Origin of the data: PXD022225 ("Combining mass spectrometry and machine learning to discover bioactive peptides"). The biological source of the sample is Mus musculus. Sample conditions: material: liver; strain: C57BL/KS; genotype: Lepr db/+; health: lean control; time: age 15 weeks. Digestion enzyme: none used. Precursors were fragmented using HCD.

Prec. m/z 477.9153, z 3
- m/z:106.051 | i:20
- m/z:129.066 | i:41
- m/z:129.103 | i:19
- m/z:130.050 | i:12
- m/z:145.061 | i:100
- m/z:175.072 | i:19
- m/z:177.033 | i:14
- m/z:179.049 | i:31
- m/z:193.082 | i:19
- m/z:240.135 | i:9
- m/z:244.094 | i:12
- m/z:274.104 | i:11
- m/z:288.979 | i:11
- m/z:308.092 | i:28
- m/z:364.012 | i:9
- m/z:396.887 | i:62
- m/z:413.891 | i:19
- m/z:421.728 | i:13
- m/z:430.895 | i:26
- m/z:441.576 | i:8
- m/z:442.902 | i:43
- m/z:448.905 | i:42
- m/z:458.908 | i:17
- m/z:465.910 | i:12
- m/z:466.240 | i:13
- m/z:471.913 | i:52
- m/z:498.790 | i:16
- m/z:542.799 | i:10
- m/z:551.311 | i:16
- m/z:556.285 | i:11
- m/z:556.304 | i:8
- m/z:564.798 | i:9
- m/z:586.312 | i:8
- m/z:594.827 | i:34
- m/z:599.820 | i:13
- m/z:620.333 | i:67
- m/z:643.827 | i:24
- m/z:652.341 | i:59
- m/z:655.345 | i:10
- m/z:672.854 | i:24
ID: GADSPRNRKEKSS
Est. probability: 0.99
Share of listed intensity explained: 50%; Bonds covered: 7 of 12; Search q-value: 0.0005; Observed mass: 1430.724 Da; Residues whose order the peaks leave open: P5-E10
Peaks accounted for: y(1) (106.051) | b(2) (129.066) | y(2)-H2O (175.072) | y(2) (193.082) | b(3) (244.094) | int(ADS) (274.104) | y(10)+++ (396.887) | y(12)+++ (458.908) | precursor-H2O+++ (471.913) | y(9)-NH3++ (542.799) | y(9)++ (551.311) | b(10)++ (556.285) | y(10)-NH3++ (586.312) | y(10)++ (594.827) | b(11)++ (620.333) | y(11)-NH3++ (643.827) | y(11)++ (652.341)